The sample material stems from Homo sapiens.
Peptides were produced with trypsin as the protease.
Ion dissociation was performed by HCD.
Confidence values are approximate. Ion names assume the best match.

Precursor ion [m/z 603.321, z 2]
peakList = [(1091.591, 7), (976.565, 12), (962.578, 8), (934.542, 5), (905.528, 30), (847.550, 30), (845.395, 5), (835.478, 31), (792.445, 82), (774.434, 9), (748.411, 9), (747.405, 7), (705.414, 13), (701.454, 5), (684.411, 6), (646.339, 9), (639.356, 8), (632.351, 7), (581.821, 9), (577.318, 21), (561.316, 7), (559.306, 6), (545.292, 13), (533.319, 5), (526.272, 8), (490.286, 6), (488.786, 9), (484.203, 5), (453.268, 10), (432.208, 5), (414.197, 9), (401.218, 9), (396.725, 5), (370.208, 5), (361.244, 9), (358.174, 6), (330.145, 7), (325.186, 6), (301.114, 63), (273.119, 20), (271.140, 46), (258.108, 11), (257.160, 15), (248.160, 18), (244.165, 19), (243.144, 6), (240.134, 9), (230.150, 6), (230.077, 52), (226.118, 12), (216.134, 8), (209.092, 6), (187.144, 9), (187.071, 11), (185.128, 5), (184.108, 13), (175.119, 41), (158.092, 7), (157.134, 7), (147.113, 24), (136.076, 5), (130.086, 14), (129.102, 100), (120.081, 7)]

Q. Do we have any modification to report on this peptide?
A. The answer is yes: carbamylation on the N-terminus.

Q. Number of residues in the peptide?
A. Residues: 11.

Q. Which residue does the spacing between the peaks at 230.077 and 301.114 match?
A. The separation is 71.037, consistent with alanine (A) at residue mass 71.037.

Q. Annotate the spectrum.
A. 129.10 [y1-H2O] | 130.09 [y1-NH3] | 147.11 [y1] | 157.13 [int AI-CO] | 185.13 [int AI] | 187.07 [int DA] | 216.13 [int SK] | 230.08 [b2] | 230.15 [y2-H2O] | 248.16 [y2] | 273.12 [a3] | 301.11 [b3] | 361.24 [y3] | 396.73 [y7 2+] | 414.20 [b4] | 432.21 [int SKSE] | 453.27 [y8 2+] | 488.79 [y9 2+] | 490.29 [y4] | 559.31 [y5-H2O] | 577.32 [y5] | 705.41 [y6] | 774.43 [y7-H2O] | 792.45 [y7] | 845.40 [b8] | 905.53 [y8] | 976.57 [y9] | 1091.59 [y10]

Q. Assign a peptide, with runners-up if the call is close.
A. (carb)-ADAISKSELTK (confidence 99%)

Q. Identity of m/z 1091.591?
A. What appears at m/z 1091.591 is y10, namely the last 10 residues (DAISKSELTK), charge 1+.

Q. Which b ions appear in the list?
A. b2, b3, b4 and b8.